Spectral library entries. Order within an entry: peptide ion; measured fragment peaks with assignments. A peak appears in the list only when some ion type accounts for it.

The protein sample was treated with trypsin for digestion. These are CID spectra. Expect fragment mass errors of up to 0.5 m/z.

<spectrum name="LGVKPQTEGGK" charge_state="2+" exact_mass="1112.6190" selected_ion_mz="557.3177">
<peakList>
<peak mz="261.18" intensity="8" label="y3"/>
<peak mz="380.36" intensity="3" label="b4-H2O"/>
<peak mz="390.31" intensity="3" label="y4"/>
<peak mz="422.98" intensity="23" label="y8^2"/>
<peak mz="472.42" intensity="12" label="y9^2"/>
<peak mz="500.98" intensity="20" label="y10^2"/>
<peak mz="548.08" intensity="15" label="prec-H2O^2"/>
<peak mz="698.46" intensity="5" label="y7-H2O"/>
<peak mz="716.45" intensity="100" label="y7"/>
<peak mz="717.43" intensity="32" label="y7 13C"/>
<peak mz="724.66" intensity="2" label="b7"/>
<peak mz="836.52" intensity="15" label="b8-NH3"/>
<peak mz="837.51" intensity="5" label="b8-NH3 13C"/>
<peak mz="844.60" intensity="16" label="y8"/>
<peak mz="845.58" intensity="3" label="y8 13C"/>
<peak mz="853.69" intensity="10" label="b8"/>
<peak mz="854.71" intensity="2" label="b8 13C"/>
<peak mz="910.63" intensity="2" label="b9"/>
<peak mz="967.65" intensity="6" label="b10"/>
<peak mz="1000.71" intensity="2" label="y10"/>
</peakList>
</spectrum>
Match probability: 0.99

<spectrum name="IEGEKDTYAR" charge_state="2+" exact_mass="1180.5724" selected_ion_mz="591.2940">
<peakList>
<peak mz="215.20" intensity="3" label="a2"/>
<peak mz="243.20" intensity="4" label="b2"/>
<peak mz="377.44" intensity="5" label="y6^2"/>
<peak mz="409.31" intensity="2" label="y3"/>
<peak mz="429.13" intensity="4" label="b4"/>
<peak mz="461.30" intensity="4" label="y8-H2O^2"/>
<peak mz="470.41" intensity="100" label="y8^2"/>
<peak mz="510.31" intensity="30" label="y4"/>
<peak mz="511.30" intensity="4" label="y4 13C"/>
<peak mz="525.97" intensity="18" label="y9-H2O^2"/>
<peak mz="534.92" intensity="26" label="y9^2"/>
<peak mz="557.20" intensity="3" label="b5"/>
<peak mz="582.45" intensity="40" label="prec-H2O^2"/>
<peak mz="625.30" intensity="23" label="y5"/>
<peak mz="626.35" intensity="6" label="y5 13C"/>
<peak mz="654.27" intensity="4" label="b6-H2O"/>
<peak mz="672.37" intensity="11" label="b6"/>
<peak mz="673.39" intensity="3" label="b6 13C"/>
<peak mz="753.41" intensity="15" label="y6"/>
<peak mz="754.43" intensity="6" label="y6 13C"/>
<peak mz="882.42" intensity="3" label="y7"/>
<peak mz="922.45" intensity="2" label="y8-NH3"/>
<peak mz="939.40" intensity="26" label="y8"/>
<peak mz="940.41" intensity="9" label="y8 13C"/>
<peak mz="1007.37" intensity="3" label="b9"/>
<peak mz="1008.37" intensity="2" label="b9 13C"/>
</peakList>
</spectrum>
Match probability: 0.99